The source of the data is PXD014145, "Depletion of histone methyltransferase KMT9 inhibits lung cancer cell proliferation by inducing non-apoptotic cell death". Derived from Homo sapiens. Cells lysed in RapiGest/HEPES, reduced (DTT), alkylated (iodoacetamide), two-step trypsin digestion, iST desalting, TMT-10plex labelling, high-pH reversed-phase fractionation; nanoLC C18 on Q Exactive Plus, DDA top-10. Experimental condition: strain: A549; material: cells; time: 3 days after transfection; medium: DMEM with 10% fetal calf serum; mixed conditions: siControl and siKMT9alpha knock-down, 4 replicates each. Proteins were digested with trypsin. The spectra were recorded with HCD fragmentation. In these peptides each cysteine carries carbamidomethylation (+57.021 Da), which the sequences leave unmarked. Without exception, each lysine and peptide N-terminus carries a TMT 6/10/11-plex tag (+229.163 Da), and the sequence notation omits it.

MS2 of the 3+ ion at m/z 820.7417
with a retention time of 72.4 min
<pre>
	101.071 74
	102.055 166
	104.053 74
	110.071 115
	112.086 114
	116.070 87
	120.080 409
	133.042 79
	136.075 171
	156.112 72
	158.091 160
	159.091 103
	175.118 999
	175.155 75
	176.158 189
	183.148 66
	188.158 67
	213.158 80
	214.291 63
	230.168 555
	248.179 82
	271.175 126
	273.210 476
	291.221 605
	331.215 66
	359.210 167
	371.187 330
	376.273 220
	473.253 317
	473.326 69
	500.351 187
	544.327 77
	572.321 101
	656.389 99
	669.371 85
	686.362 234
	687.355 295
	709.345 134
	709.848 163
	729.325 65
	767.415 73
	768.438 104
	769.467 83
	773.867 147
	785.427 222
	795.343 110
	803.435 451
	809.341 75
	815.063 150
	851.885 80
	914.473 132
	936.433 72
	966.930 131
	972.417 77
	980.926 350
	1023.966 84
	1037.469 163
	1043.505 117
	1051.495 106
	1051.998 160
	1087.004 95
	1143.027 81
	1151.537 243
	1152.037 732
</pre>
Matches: not identified